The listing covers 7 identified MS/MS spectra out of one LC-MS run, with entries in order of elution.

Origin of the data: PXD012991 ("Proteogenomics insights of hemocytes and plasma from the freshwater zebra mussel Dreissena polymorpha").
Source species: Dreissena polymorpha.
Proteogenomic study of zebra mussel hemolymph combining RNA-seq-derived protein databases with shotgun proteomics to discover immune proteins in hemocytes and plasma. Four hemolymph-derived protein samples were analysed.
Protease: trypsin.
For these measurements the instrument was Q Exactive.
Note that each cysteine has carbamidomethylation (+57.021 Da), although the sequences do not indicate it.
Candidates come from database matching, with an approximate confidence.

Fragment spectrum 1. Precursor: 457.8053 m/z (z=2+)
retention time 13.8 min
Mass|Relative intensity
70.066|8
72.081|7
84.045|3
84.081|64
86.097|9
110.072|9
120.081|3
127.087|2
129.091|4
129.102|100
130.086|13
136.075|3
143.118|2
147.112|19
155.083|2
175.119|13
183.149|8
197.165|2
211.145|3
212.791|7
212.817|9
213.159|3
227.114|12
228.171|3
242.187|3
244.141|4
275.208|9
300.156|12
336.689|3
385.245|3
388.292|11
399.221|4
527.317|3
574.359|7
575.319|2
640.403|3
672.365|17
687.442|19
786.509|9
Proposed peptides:
1) KVIADIKK [99%]
Protein match: Charged multivesicular body protein 2a (DPMN_034033, A0A9D4RLJ9)
Ions assigned: 72.08: imm(V), 84.08: imm(K-NH3), 86.10: imm(L/I), 129.10: y1-H2O+, 130.09: y1-NH3+, 147.11: y1+, 211.15: b2-NH3+, 228.17: b2+, 275.21: y2+, 300.16: int. IAD, 385.25: y7-NH3++, 388.29: y3+, 399.22: int. VIAD, 527.32: b5+, 574.36: y5+, 640.40: b6+, 687.44: y6+, 786.51: y7+

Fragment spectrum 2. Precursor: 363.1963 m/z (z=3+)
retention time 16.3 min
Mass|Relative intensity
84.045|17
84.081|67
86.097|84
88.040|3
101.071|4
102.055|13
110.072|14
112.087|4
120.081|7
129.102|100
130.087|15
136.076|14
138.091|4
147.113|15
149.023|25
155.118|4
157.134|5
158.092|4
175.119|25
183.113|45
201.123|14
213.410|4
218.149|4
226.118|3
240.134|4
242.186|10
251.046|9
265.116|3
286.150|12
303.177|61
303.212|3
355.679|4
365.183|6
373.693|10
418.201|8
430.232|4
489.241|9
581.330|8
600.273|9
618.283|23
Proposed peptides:
1) EVLKEADQR [99%]
Protein match: Alanine--tRNA ligase (DPMN_169393, A0A9D4DV47)
Ions assigned: 84.05: imm(E-H2O), 84.08: imm(K-NH3), 86.10: imm(L/I), 88.04: imm(D), 101.07: imm(Q), 102.06: a1+, 112.09: imm(R-NH3), 158.09: y1-NH3+, 175.12: y1+, 201.12: a2+, 242.19: int. LK, 286.15: y2-NH3+, 303.18: y2+, 365.18: y6-NH3++, 373.69: y6++, 418.20: y3+, 430.23: y7++, 489.24: y4+, 581.33: b5-H2O+, 600.27: y5-H2O+, 618.28: y5+

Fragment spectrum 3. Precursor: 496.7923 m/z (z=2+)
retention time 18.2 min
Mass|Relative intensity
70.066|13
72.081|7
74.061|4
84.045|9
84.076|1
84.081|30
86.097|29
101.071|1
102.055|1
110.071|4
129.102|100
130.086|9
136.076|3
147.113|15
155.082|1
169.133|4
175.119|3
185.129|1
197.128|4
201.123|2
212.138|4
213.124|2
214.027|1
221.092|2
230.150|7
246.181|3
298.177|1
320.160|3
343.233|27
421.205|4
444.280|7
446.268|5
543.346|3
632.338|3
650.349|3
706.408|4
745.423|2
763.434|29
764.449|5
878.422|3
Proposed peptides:
1) TKGYVTPVK [99%]
Protein match: Cathepsin L (DPMN_046119, A0A9D4D7B4)
Ions assigned: 70.07: imm(P), 72.08: imm(V), 74.06: a1+, 84.08: imm(K-NH3), 129.10: y1-H2O+, 130.09: y1-NH3+, 136.08: imm(Y), 147.11: y1+, 169.13: int. PV-CO, 197.13: int. PV, 201.12: int. VT, 212.14: b2-H2O+, 213.12: b2-NH3+, 221.09: int. GY, 230.15: b2+, 246.18: y2+, 298.18: int. VTP, 320.16: int. GYV, 343.23: y3+, 421.21: int. GYVT, 444.28: y4+, 446.27: y8++, 543.35: y5+, 632.34: b6-H2O+, 650.35: b6+, 706.41: y6+, 745.42: y7-H2O+, 763.43: y7+

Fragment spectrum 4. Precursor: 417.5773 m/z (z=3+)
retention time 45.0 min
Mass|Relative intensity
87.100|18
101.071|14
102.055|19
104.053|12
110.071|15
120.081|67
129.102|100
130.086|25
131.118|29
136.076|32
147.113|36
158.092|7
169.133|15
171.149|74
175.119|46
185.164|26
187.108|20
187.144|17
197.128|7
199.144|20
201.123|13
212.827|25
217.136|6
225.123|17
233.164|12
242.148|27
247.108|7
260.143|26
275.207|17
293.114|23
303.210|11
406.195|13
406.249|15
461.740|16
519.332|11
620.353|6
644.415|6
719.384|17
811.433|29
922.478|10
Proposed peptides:
1) VVLQYEIMKK [99%]
Protein match: Uncharacterized protein (DPMN_105039, A0A9D4K225)
Ions assigned: 101.07: imm(Q), 102.06: imm(E), 104.05: imm(M), 129.10: y1-H2O+, 130.09: y1-NH3+, 136.08: imm(Y), 147.11: y1+, 171.15: a2+, 199.14: b2+, 275.21: y2+, 406.20: int. YEI, 406.25: y3+, 461.74: y7-NH3++, 519.33: y4+, 811.43: y6+, 922.48: y7-NH3+

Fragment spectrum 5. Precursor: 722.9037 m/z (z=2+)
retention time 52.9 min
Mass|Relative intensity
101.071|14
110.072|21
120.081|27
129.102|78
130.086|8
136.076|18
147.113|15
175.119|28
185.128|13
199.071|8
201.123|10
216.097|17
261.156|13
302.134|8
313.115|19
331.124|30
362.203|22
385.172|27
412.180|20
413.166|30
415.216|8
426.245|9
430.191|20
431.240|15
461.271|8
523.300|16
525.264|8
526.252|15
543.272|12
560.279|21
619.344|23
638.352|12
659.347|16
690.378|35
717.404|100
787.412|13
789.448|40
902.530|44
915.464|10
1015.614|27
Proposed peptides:
1) QSDVIIVAGTVTNK [99%]
Protein match: NADH:ubiquinone oxidoreductase-like 20kDa subunit domain-containing protein (DPMN_107043, A0A9D4QJS1)
Ions assigned: 101.07: a1+, 129.10: y1-H2O+, 130.09: y1-NH3+, 147.11: y1+, 199.07: b2-NH3+, 201.12: int. TV, 216.10: b2+, 261.16: y2+, 302.13: int. SDV, 313.12: b3-H2O+, 331.12: b3+, 362.20: y3+, 412.18: b4-H2O+, 413.17: b4-NH3+, 415.22: int. SDVI, 430.19: b4+, 461.27: y4+, 525.26: b5-H2O+, 526.25: b5-NH3+, 543.27: b5+, 619.34: y6+, 638.35: b6-H2O+, 690.38: y7+, 789.45: y8+, 902.53: y9+, 1015.61: y10+

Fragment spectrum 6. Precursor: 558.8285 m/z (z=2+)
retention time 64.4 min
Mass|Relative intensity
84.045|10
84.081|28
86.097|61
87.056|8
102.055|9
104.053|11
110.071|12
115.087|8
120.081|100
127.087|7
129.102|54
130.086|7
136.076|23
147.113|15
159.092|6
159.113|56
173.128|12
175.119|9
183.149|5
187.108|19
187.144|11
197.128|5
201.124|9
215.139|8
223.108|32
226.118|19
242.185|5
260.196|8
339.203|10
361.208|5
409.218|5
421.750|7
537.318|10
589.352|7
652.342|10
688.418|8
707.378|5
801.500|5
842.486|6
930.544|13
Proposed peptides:
1) SVELVETVLK [99%]
Protein match: Uncharacterized protein (DPMN_074272, A0A9D4BLI0)
Ions assigned: 84.05: imm(E-H2O), 84.08: imm(K-NH3), 86.10: imm(L/I), 102.06: imm(E), 129.10: y1-H2O+, 130.09: y1-NH3+, 147.11: y1+, 159.11: a2+, 187.11: b2+, 242.19: y2-H2O+, 260.20: y2+, 589.35: y5+, 688.42: y6+, 801.50: y7+, 930.54: y8+

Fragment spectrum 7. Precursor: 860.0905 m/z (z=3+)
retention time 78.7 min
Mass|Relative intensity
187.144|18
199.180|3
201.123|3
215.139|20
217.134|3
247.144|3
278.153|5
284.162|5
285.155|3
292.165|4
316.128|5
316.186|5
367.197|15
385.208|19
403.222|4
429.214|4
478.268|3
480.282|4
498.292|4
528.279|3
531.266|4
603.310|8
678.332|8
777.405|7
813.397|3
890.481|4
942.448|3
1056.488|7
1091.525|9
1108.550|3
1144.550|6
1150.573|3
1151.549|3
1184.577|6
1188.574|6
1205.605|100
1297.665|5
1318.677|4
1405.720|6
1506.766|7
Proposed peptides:
1) YKGAIDCTMQILKNEGFMSLMK [90%]
Protein match: ADP/ATP translocase (DPMN_023716, A0A9D4RBM8)
Ions assigned: 278.15: y2+, 292.17: b2+, 478.27: y4+, 813.40: y7+, 942.45: y8+, 1056.49: y9+, 1184.58: y10+, 1297.67: y11+